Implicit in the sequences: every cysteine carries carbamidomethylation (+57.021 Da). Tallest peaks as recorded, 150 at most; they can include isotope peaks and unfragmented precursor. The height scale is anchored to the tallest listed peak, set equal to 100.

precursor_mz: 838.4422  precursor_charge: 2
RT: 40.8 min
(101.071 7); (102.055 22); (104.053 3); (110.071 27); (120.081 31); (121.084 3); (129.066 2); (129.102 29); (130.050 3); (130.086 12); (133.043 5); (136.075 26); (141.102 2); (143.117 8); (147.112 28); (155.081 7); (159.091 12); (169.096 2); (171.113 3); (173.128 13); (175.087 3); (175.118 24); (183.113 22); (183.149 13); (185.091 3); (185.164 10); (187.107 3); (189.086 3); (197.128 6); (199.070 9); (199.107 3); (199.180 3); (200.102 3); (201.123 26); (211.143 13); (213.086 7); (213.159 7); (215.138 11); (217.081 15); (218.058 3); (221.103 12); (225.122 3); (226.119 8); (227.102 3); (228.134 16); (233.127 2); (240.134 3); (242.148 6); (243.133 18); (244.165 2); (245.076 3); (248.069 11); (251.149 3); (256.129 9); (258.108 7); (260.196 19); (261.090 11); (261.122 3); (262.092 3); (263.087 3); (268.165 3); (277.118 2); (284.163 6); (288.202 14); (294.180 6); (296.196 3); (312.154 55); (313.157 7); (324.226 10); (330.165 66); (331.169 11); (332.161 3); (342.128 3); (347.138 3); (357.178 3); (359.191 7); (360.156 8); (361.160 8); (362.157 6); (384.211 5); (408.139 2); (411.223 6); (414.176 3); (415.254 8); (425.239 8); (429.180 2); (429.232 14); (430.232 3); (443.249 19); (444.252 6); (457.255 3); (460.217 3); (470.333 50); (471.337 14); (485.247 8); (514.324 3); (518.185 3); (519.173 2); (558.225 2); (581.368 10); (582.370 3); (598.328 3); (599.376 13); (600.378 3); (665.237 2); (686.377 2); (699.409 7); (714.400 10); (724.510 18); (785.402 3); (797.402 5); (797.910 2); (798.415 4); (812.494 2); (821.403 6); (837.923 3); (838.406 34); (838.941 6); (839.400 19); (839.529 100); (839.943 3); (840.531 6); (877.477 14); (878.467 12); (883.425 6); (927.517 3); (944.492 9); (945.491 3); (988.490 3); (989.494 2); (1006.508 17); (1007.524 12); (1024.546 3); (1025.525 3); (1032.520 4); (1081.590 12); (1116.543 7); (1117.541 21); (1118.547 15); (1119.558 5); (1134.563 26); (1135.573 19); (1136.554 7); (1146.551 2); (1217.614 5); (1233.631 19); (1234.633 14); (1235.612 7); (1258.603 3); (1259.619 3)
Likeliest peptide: LSELVQEYDEPILK (almost certain)
Formula: C76H122N16O26 | Precursor mass error: -1.1 ppm | Bonds covered: 10 of 13 | Source protein: Nucleosome assembly protein 1-like 4 (NAP1L4, Q99733) | Position in protein: 173-186 | Precursor neutral mass: 1674.870 Da
Ions assigned: 330.17 = b3+; 312.15 = b3-H2O+; 470.33 = y4+; 129.10 = y1-H2O+; 147.11 = y1+; 1134.56 = y9+; 136.08 = Y immonium; 201.12 = b2+; 183.11 = b2-H2O+; 102.06 = E immonium; 1117.54 = y9-NH3+; 443.25 = b4+; 1135.57 = y9+ isotope; 260.20 = y2+; 1233.63 = y10+; 243.13 = int(EL); 1006.51 = y8+; 228.13 = int(VQ); 217.08 = int(SE); 1118.55 = y9-NH3+ isotope; 471.34 = y4+ isotope; 429.23 = int(SELV); 1234.63 = y10+ isotope; 183.15 = int(PI-CO); 599.38 = y5+; 211.14 = int(PI); 173.13 = a2+; 130.09 = y1-NH3+; 215.14 = int(EL-CO); 331.17 = b3+ isotope; 185.16 = int(LV-CO); 324.23 = int(PIL); 581.37 = y5-H2O+; 714.40 = y6+; 199.07 = int(SE-H2O); 415.25 = a4+; 425.24 = b4-H2O+; 101.07 = Q immonium; 313.16 = b3-H2O+ isotope; 258.11 = int(QE); 213.16 = int(LV); 444.25 = b4+ isotope; 1119.56 = y9-NH3+ 2nd isotope; 245.08 = int(DE); 189.09 = int(SE-CO); 357.18 = int(VQE); 342.13 = int(DEP); 225.12 = int(EL-H2O); 199.11 = int(EP-CO); 600.38 = y5+ isotope; 988.49 = y8-H2O+; 430.23 = int(SELV) isotope; 582.37 = y5-H2O+ isotope; 227.10 = int(EP); 408.14 = int(EYD); 989.49 = y8-H2O+ isotope

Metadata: Organism of origin: Homo sapiens. Experimental condition: run type: fraction series; strain: HCCLM3; material: cells; health: hepatocellular carcinoma; method: Q Exactive, data-dependent LC-MS/MS. Precursors were fragmented using HCD.